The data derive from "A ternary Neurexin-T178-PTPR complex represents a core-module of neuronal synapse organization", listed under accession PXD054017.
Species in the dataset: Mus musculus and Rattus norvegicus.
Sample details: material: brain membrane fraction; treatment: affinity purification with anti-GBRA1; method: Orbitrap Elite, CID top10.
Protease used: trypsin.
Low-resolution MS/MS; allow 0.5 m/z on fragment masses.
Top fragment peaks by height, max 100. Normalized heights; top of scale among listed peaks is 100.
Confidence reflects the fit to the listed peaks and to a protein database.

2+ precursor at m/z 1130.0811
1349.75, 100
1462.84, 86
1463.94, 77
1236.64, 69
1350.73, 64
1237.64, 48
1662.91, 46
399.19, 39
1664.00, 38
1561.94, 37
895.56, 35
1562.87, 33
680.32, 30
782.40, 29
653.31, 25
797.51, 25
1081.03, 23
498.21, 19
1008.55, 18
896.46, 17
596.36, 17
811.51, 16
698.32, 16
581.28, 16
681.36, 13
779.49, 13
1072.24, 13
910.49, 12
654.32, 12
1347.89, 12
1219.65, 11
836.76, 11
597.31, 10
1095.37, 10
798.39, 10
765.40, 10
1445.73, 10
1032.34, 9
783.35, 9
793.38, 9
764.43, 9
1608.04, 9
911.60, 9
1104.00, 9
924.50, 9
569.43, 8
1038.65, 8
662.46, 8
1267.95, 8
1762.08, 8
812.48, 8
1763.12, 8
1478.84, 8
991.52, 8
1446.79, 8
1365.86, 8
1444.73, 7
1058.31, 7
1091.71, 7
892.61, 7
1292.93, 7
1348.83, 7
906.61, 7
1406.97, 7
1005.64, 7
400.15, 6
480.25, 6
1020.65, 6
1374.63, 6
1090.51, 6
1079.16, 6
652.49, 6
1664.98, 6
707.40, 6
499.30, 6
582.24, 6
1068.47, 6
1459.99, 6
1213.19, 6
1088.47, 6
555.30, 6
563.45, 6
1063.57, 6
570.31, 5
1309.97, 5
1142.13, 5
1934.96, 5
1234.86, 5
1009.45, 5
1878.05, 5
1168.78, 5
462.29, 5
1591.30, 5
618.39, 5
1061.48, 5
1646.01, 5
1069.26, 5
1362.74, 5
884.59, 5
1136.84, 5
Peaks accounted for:
ion	m/z
y4	596.36
y5	653.31
y6	782.40
y7	895.56
y8	1008.55
y10	1236.64
y11	1349.75
y12	1462.84
y13	1561.94
y14	1662.91
y15	1762.08
y18 2+	1032.34
b5	498.21
b6	597.31
b7	698.32
b8	797.51
b9	910.49
y6-H2O	764.43
y6-NH3	765.40
y8-NH3	991.52
y10-NH3	1219.65
y12-H2O	1444.73
y12-NH3	1445.73
b5-H2O	480.25
b7-H2O	680.32
b8-H2O	779.49
b9-H2O	892.61
b10-H2O	1005.64
b14-H2O	1459.99
a6	569.43
b5 M+1	499.30
y5 M+1	654.32
b7-H2O M+1	681.36
y6 M+1	783.35
b8 M+1	798.39
y7 M+1	896.46
b9 M+1	911.60
y8 M+1	1009.45
y10 M+1	1237.64
y11 M+1	1350.73
y12-NH3 M+1	1446.79
y12 M+1	1463.94
y13 M+1	1562.87
y15 M+1	1763.12
Hits:
* VPEGDVTVILNNLLEGYD[+57.0215]NK: outside chance
* VPEGDVTVILNNLLE[+57.0215]GYDNK: outside chance
Positional isomers that this scan does not fully resolve.
Measured neutral mass: 2258.148 Da